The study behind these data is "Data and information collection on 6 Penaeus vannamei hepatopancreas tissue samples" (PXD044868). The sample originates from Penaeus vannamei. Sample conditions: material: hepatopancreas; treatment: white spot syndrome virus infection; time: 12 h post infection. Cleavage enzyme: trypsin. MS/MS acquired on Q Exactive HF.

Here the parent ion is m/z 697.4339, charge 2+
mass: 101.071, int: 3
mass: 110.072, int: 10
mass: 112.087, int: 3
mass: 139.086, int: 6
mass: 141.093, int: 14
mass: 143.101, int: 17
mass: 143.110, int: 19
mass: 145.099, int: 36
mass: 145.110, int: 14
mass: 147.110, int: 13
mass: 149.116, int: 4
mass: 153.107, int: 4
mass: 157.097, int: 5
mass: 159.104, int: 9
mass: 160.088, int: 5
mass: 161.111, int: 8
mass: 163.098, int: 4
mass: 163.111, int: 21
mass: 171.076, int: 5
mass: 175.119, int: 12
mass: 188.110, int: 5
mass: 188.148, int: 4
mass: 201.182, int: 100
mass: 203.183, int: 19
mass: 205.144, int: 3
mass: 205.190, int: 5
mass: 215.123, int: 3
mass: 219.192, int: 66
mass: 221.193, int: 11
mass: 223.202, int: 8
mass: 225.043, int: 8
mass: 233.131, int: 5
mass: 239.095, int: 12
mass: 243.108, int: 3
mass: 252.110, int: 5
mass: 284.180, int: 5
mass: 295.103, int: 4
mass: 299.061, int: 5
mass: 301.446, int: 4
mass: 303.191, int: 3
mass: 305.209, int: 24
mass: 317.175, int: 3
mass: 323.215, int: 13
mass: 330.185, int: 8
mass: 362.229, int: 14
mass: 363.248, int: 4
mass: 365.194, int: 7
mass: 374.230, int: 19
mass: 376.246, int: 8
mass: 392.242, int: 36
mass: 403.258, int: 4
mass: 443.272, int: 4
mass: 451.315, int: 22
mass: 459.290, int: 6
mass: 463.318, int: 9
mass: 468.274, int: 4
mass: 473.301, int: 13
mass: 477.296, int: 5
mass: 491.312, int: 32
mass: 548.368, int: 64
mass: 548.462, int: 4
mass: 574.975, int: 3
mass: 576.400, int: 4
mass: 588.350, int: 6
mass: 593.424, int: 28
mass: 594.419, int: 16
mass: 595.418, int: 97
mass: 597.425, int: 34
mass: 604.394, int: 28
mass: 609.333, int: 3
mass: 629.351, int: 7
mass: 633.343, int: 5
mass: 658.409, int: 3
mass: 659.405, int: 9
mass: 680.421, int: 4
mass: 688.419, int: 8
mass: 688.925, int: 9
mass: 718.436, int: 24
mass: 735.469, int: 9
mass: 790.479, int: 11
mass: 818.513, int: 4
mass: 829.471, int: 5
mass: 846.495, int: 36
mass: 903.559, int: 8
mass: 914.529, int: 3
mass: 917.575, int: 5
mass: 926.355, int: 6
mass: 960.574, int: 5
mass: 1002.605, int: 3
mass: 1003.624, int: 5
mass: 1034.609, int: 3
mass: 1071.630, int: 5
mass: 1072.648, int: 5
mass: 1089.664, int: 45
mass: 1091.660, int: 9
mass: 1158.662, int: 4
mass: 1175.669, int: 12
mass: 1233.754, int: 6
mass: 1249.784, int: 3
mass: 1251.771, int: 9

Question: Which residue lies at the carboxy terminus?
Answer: Lysine, written K.

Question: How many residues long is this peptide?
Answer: Residue count: 7.

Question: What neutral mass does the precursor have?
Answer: Using (m/z − 1.00728) × 2, the mass is 1392.853 Da.

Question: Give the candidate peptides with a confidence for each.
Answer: (+304.21)-SVINQPK(+304.21)
Estimated probability: 0.98

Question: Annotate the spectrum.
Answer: y2 (548.368), b1 (392.242), b5 (846.495), b2 (491.312), b3 (604.394), whole tag (305.209), b4 (718.436), y1 (451.315), b2-18 (473.301), parent-17(2+) (688.925), a2 (463.318), y3-17 (659.405), y5 (903.559), parent-18(2+) (688.419), b5-17 (829.471), a3 (576.400), immonium Q (101.071)

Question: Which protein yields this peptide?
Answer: Putative Liprin-alpha (C7M84_009453, A0A423T6R0), residues 350 to 356.

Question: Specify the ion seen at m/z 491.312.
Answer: m/z 491.312 is identified as b2, representing the first 2 residues (SV), charge 1+.

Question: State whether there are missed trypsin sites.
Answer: No.